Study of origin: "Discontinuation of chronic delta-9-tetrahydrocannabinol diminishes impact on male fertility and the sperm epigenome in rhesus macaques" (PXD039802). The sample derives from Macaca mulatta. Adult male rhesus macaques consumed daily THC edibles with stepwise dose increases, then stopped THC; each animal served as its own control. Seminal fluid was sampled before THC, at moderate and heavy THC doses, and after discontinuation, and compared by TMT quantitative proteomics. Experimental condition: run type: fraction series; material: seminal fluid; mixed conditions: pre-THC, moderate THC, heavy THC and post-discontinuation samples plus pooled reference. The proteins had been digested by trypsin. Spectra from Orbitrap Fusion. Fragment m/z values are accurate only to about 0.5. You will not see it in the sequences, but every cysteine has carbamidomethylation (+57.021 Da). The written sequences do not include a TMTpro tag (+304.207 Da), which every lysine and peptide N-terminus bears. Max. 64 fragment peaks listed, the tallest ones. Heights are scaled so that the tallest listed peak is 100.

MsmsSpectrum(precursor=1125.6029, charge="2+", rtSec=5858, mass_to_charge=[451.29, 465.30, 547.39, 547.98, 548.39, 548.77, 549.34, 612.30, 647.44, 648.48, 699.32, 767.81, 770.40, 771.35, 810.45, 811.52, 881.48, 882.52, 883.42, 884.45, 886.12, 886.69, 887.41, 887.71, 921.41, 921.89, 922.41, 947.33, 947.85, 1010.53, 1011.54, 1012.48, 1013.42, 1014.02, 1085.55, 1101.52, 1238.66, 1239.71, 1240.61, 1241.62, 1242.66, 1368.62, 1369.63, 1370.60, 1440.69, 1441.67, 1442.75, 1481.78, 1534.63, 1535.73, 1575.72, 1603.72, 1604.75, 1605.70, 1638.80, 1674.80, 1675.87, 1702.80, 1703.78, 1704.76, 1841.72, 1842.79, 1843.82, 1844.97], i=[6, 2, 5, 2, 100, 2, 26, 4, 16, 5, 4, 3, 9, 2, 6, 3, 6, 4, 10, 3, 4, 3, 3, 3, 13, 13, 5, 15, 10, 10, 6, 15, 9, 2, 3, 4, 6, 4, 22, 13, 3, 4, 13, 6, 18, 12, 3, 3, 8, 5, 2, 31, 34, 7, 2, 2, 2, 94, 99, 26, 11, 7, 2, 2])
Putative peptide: CFSALELDEAYVPK (99%)
Calculated monoisotopic mass: 2249.1899 Da; Precursor error: +0.6 ppm; Intensity explained: 74%; Bonds covered: 12 of 13; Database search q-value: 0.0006; Measured neutral mass: 2249.191 Da; Peptide ends: one end was not made by the enzyme; Order taken from the database: L7-D8
Interpreted peaks: 451.29 (y1) | 465.30 (b1) | 548.39 (y2) | 612.30 (b2) | 647.44 (y3) | 648.48 (y3 M+1) | 699.32 (b3) | 770.40 (b4) | 771.35 (b4 M+1) | 810.45 (y4) | 811.52 (y4 M+1) | 881.48 (y5) | 883.42 (b5) | 884.45 (b5 M+1) | 1010.53 (y6) | 1011.54 (y6 M+1) | 1012.48 (b6) | 1013.42 (b6 M+1) | 1238.66 (y8) | 1239.71 (y8 M+1) | 1240.61 (b8) | 1241.62 (b8 M+1) | 1369.63 (b9) | 1370.60 (b9 M+1) | 1440.69 (b10) | 1441.67 (b10 M+1) | 1575.72 (a11) | 1603.72 (b11) | 1604.75 (b11 M+1) | 1638.80 (y12) | 1674.80 (a12) | 1702.80 (b12) | 1703.78 (b12 M+1)